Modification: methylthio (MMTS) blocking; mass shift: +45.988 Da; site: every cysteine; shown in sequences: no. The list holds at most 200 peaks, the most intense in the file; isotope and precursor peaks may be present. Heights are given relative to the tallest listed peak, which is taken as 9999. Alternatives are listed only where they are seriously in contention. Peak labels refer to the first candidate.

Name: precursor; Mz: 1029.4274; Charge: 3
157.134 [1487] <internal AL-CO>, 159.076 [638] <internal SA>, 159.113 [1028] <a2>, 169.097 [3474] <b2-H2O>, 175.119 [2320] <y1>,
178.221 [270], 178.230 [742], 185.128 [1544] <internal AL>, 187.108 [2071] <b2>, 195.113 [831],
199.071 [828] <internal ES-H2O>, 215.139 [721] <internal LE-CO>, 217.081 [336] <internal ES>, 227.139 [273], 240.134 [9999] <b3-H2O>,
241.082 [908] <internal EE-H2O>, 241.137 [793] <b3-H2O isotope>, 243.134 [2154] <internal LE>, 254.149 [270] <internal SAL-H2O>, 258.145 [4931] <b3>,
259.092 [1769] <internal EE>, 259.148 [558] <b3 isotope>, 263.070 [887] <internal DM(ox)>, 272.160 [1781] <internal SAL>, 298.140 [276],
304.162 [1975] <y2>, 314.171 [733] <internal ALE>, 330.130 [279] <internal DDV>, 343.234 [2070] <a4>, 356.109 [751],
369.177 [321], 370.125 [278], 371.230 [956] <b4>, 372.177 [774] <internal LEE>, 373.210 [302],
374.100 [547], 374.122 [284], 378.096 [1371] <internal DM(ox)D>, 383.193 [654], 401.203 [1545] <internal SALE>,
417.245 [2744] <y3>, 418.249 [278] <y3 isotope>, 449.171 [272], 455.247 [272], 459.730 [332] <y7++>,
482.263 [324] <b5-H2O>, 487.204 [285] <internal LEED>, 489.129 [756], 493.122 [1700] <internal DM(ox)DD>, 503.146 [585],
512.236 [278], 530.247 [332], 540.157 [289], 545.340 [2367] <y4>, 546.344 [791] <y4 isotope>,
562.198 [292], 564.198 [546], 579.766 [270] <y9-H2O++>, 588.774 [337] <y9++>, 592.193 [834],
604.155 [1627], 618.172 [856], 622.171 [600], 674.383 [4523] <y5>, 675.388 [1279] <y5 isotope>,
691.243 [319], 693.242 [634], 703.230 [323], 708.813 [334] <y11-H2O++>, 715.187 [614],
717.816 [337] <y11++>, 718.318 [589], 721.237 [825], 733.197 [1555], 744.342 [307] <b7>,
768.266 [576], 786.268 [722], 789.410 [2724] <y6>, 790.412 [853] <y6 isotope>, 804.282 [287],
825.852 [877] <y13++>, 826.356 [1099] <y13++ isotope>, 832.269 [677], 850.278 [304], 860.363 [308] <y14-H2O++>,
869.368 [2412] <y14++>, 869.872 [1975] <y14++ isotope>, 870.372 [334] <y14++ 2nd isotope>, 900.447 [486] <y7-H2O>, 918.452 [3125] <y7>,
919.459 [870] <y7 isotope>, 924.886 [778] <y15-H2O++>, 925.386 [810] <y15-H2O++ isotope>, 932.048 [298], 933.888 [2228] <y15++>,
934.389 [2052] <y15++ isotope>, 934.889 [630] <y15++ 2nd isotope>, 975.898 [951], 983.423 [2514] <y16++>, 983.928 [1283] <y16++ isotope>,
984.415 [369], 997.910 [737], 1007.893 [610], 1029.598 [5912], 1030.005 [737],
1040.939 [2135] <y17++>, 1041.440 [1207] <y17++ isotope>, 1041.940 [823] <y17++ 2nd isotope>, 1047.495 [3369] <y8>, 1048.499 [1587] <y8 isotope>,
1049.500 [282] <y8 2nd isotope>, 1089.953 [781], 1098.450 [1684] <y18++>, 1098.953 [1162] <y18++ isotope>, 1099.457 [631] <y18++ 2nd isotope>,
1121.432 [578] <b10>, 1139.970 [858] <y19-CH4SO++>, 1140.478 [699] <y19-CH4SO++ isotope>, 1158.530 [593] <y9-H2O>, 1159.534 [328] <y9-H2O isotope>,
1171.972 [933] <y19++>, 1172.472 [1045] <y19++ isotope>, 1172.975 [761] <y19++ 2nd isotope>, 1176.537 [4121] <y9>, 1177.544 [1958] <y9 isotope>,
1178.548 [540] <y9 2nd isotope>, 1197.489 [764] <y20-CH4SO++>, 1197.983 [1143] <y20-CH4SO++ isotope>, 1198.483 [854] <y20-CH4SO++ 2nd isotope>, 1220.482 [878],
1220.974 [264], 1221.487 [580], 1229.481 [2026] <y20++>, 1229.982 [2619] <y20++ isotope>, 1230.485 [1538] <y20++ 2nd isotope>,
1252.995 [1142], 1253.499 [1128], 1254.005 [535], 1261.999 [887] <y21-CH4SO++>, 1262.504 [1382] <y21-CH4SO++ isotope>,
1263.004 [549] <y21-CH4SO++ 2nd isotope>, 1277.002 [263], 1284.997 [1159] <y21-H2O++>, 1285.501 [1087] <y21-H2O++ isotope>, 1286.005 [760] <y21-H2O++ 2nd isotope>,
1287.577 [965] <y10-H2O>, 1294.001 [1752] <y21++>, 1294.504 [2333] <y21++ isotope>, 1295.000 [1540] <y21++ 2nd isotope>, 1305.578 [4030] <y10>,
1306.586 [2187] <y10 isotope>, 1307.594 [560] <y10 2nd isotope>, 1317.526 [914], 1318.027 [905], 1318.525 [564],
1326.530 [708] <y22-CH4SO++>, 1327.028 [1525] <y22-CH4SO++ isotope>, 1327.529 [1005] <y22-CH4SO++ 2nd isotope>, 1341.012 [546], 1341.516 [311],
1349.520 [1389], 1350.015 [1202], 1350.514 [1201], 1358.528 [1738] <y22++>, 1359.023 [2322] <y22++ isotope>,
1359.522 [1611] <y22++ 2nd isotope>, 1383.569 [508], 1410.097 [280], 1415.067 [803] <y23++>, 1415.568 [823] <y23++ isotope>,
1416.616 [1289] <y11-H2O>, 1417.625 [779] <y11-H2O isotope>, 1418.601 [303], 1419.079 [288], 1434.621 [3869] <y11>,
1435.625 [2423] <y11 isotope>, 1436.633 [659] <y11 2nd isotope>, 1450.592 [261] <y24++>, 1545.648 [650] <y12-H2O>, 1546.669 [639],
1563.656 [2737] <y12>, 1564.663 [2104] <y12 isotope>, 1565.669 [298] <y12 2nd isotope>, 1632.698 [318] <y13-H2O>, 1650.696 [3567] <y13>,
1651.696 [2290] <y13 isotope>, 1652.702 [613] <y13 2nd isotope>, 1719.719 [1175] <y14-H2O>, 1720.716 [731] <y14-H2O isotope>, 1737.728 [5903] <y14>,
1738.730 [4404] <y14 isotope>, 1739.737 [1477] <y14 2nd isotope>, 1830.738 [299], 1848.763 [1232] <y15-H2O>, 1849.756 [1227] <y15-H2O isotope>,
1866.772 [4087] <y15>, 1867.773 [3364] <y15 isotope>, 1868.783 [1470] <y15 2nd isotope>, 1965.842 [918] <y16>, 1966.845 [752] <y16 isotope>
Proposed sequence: VSALEEDM(ox)DDVESSEEEEEEDEKLER
How sure: firm, 99%
Formula: C122H192N30O61S
Theoretical neutral mass: 3085.2565 Da
Bond coverage: 24 of 25
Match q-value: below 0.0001
Protein: Pre-mRNA-splicing factor 38A (Prpf38a, Q4FK66)
Position in protein: 181-206
Protein's organism: Mus musculus
Measured neutral mass: 3085.260 Da
Residues the ladder does not order: V1-S2

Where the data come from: Material from Mus musculus was analysed. Sample details: strain: TSGFP trophoblast stem cell line; material: trophoblast stem cells; genotype: Tbl1x-3xFlag overexpression; treatment: PD0325901; dose: 3 µM; extract: anti-FLAG co-immunoprecipitation of nuclear extract, on-bead digest; method: Orbitrap Fusion Lumos. Protease for the digest: trypsin. Ions fragmented via HCD.